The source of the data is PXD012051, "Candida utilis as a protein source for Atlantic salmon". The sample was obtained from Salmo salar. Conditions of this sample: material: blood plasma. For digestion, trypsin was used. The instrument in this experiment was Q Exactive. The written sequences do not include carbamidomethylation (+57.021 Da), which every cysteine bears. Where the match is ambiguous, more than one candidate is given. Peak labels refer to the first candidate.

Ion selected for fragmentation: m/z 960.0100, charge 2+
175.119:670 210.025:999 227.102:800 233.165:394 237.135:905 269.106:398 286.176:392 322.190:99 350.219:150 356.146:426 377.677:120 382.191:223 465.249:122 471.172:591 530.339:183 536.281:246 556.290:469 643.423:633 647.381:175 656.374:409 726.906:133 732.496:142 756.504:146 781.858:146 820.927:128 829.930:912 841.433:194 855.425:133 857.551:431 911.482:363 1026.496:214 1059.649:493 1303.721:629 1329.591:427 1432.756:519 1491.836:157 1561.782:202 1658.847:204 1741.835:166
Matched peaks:
mz,ion
175.119,y1+
233.165,a2+
356.146,internal PEE
471.172,internal PEED
530.339,y4+
643.423,y5+
756.504,y6+
820.927,y14-H2O++
829.930,y14++
857.551,y7+
1059.649,y9+
1303.721,y11+
1432.756,y12+
1658.847,y14+
Proposed peptide: LFPEEDETTTILNIKR 0.99
Modifications: none
Molecular formula: C85H139N21O29
Theoretical neutral mass: 1918.0048 Da
Precursor mass error: +0.4 ppm
Bonds covered: 9 of 15
Species: Salmo salar
Precursor neutral mass: 1918.005 Da